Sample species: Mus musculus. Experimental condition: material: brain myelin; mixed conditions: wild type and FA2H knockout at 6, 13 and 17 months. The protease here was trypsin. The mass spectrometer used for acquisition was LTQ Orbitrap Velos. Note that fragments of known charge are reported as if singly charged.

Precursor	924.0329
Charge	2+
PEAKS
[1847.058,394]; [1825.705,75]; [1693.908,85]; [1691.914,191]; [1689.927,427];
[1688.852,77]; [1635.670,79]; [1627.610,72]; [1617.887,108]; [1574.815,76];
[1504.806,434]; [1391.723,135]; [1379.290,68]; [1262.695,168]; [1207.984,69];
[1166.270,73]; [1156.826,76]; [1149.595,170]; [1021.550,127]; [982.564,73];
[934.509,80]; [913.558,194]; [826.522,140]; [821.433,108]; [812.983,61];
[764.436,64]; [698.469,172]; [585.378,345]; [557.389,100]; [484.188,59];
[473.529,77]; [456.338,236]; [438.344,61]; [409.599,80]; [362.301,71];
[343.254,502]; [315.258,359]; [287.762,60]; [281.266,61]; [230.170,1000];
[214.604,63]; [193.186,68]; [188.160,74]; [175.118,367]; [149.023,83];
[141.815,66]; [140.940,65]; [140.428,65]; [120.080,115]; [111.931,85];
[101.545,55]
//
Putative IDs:
1) [+229.1629]-LLELQSIGTNNFLR [near certain, 99%]
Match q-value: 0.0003; Protein: Mitochondrial proton/calcium exchanger protein (Letm1, Q9Z2I0); Species: Mus musculus; Order not shown by the fragments: G8-L13
Ions assigned:
120.080 imm. F
175.118 y1
230.170 intact tag
315.258 a1
343.254 b1
456.338 b2
557.389 a3
585.378 b3
698.469 b4
821.433 y7
826.522 b5
913.558 b6
934.509 y8
1021.550 y9
1149.595 y10
1262.695 y11
1391.723 y12
1504.806 y13
1847.058 prec